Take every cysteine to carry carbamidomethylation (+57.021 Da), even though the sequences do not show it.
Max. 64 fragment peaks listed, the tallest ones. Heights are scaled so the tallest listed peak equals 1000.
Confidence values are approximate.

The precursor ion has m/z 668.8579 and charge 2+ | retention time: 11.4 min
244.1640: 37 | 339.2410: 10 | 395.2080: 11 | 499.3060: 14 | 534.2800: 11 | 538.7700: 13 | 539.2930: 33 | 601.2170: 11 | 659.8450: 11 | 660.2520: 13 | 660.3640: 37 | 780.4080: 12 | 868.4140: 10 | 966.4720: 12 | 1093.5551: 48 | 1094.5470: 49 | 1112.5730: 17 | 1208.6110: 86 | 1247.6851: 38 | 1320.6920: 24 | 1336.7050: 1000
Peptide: KPICEAVASHPK
Reliability: 90%
PTMs: only the fixed ones | Elemental formula: C58H97N17O17S | Calculated monoisotopic mass: 1335.6969 Da | Matched intensity: 87% | Cleavages seen: 4 of 11 | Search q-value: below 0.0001
What each peak is: y2 (244.1640); b3 (339.2410); b10-NH3²⁺ (538.7700); y5 (539.2930); p-H2O²⁺ (659.8450); b7-H2O (780.4080); b10 (1093.5551); y10-NH3 (1094.5470); y11 (1208.6110); p (1336.7050)

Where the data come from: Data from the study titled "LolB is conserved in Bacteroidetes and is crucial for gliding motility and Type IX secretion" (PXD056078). Sample origin: Flavobacterium johnsoniae. Digestion enzyme: trypsin. Instrument used: timsTOF Pro.